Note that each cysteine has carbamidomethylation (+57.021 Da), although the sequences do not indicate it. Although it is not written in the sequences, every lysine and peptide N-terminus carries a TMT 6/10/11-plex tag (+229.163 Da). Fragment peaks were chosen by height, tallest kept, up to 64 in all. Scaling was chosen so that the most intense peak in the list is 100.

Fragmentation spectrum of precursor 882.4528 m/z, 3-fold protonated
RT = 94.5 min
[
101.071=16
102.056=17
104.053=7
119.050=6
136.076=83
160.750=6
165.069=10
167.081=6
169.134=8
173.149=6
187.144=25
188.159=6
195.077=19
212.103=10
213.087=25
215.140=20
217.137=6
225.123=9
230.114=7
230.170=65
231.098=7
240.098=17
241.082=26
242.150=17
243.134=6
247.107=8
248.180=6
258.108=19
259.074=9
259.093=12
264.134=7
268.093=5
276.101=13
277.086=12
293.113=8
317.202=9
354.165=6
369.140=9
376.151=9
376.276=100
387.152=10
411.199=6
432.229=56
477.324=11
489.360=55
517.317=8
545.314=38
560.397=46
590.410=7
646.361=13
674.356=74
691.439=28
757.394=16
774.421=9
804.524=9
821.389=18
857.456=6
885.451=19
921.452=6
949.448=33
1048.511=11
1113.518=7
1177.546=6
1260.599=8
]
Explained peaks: 101.071 is imm(Q); 102.056 is imm(E); 104.053 is imm(M); 136.076 is imm(Y); 187.144 is internal TL-CO; 213.087 is internal ET-H2O; 215.140 is internal TL; 225.123 is internal LE-H2O; 230.114 is internal QE-CO; 230.170 is intact tag; 231.098 is internal ET; 240.098 is internal QE-H2O; 241.082 is internal EE-H2O; 242.150 is internal LQ; 243.134 is internal LE; 258.108 is internal QE; 259.074 is internal EM[+15.9949]-H2O; 259.093 is internal EE; 276.101 is internal M[+15.9949]Q; 277.086 is internal EM[+15.9949]; 293.113 is internal YE; 317.202 is b1; 369.140 is internal QEE-H2O; 376.276 is y1; 387.152 is internal QEE; 432.229 is b2; 489.360 is y2; 517.317 is a3; 545.314 is b3; 560.397 is y3; 646.361 is a4; 674.356 is b4; 691.439 is y4; 757.394 is b5-CH4SO; 804.524 is y5; 821.389 is b5; 885.451 is b6-CH4SO; 921.452 is a6; 949.448 is b6; 1048.511 is b7-CH4SO
Match: SDLEM[+15.9949]QYETLQEELMALK - 99%
Matched intensity: 84%; Cleavages seen: 11 of 17; Observed mass: 2644.337 Da

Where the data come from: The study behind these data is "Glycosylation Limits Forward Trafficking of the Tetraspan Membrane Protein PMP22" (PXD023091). The sample was obtained from Homo sapiens. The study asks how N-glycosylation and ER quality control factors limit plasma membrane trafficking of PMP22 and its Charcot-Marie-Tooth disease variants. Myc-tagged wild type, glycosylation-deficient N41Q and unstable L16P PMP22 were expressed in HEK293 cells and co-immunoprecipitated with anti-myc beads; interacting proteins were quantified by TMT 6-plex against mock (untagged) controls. Sample details: strain: HEK293; material: cell lysate; treatment: anti-myc co-immunoprecipitation (PMP22 bait); extract: anti-myc immunoprecipitate; method: TMT 6-plex, MudPIT LC-MS/MS. The peptides result from digestion with trypsin. Dissociation method: HCD.